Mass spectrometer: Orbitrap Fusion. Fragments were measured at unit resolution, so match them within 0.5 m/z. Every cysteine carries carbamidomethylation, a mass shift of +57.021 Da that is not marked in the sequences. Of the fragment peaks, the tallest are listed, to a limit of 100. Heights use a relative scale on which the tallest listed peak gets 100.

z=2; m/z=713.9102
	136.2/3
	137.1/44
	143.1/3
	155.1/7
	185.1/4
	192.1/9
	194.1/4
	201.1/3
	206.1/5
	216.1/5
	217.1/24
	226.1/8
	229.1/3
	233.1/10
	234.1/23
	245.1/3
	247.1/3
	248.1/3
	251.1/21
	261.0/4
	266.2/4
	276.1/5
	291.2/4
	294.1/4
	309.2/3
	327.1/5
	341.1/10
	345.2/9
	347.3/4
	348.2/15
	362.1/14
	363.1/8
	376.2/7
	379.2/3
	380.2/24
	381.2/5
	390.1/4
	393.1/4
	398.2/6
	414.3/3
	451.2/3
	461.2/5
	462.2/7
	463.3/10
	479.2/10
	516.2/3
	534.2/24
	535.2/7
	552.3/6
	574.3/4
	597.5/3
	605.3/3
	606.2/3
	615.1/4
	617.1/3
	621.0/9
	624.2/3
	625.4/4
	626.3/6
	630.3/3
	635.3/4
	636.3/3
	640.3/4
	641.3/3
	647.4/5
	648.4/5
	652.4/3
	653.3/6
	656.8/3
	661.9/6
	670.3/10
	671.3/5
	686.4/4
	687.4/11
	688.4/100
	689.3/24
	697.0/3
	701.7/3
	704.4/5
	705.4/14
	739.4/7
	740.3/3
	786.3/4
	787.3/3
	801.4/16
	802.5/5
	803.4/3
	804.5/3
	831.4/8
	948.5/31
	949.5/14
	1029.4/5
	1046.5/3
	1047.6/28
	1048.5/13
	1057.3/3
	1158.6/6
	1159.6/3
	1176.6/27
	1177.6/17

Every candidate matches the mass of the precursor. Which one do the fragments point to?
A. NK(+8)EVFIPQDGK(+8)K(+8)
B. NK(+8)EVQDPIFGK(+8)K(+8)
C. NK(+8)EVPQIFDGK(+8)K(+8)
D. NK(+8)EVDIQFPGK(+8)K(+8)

Select A (NK(+8)EVFIPQDGK(+8)K(+8)). Matched b and y ion counts: 16 for A, 12 for B, 13 for C and 10 for D.

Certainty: confident
Peaks accounted for:
688.4: y6
137.1: y1-H2O
948.5: y8
1047.6: y9
1176.6: y10
380.2: b3
689.3: y6 iso1
234.1: b2-NH3
251.1: b2
1177.6: y10 iso1
801.4: y7
348.2: y3
362.1: b3-H2O
949.5: y8 iso1
1048.5: y9 iso1
233.1: b2-H2O
479.2: b4
463.3: y4
670.3: y6-H2O
345.2: y6²⁺
462.2: b4-NH3
155.1: y1
739.4: b6
1158.6: y10-H2O
626.3: b5
381.2: b3 iso1
802.5: y7 iso1
461.2: b4-H2O
574.3: y5-NH3
291.2: y2
451.2: a4
740.3: b6 iso1